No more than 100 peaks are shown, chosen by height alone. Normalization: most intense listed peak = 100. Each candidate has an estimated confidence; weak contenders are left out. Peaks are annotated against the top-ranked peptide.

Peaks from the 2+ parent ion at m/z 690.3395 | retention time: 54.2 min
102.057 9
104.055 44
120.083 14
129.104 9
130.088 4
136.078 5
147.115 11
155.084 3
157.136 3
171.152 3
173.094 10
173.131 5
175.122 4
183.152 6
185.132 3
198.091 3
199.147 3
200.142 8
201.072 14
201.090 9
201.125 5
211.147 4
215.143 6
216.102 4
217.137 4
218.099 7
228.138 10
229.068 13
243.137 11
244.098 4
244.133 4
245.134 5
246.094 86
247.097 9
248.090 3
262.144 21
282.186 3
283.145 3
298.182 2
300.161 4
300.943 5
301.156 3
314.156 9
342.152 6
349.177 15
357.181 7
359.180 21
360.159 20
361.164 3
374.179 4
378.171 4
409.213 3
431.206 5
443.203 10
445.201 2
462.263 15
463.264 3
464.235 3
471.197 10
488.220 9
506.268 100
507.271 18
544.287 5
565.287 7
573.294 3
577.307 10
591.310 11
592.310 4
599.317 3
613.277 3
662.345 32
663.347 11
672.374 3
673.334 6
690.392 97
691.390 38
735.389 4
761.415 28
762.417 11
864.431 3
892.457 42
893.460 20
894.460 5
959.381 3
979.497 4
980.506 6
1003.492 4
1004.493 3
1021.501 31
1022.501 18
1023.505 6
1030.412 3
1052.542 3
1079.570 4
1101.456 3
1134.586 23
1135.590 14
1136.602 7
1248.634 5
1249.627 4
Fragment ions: 246.094 = b2 | 104.055 = M immonium | 892.457 = y8 | 662.345 = y6 | 1021.501 = y9 | 761.415 = y7 | 1134.586 = y10 | 359.180 = b3 | 262.144 = y2 | 893.460 = y8 M+1 | 1022.501 = y9 M+1 | 462.263 = y4 | 349.177 = y3 | 1135.590 = y10 M+1 | 229.068 = b2-NH3 | 147.115 = y1 | 591.310 = y5 | 663.347 = y6 M+1 | 762.417 = y7 M+1 | 243.137 = int(LE) | 173.094 = int(AE-CO) | 471.197 = b4-NH3 | 228.138 = int(NL) | 102.057 = E immonium | 129.104 = y1-H2O | 201.090 = int(AE) | 247.097 = b2 M+1 | 488.220 = b4 | 200.142 = int(NL-CO) | 1136.602 = y10 M+2 | 357.181 = int(NLE) | 218.099 = a2 | 342.152 = b3-NH3 | 1023.505 = y9 M+2 | 215.143 = int(LE-CO) | 173.131 = int(LS-CO) | 894.460 = y8 M+2 | 1248.634 = y11 | 201.125 = int(LS) | 130.088 = y1-NH3 | 1003.492 = y9-H2O | 1249.627 = y11 M+1 | 244.133 = y2-H2O | 374.179 = int(LEM) | 300.161 = int(VAE) | 592.310 = y5 M+1 | 573.294 = y5-H2O | 1004.493 = y9-H2O M+1 | 463.264 = y4 M+1 | 445.201 = int(ELSD)
Match: MNLEMVAELSDK [0.99]
Calculated mass: 1378.6472 Da
Cleavages seen: 11 of 11
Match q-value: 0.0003
Neutral mass: 1378.664 Da
Order not shown by the fragments: none

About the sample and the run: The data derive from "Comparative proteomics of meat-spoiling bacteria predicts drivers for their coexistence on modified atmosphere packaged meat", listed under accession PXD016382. Sample conditions: material: bacterial cells; medium: meat simulation medium; time: exponential growth phase. The proteins had been digested by trypsin. Setup: Q Exactive HF-X, HCD.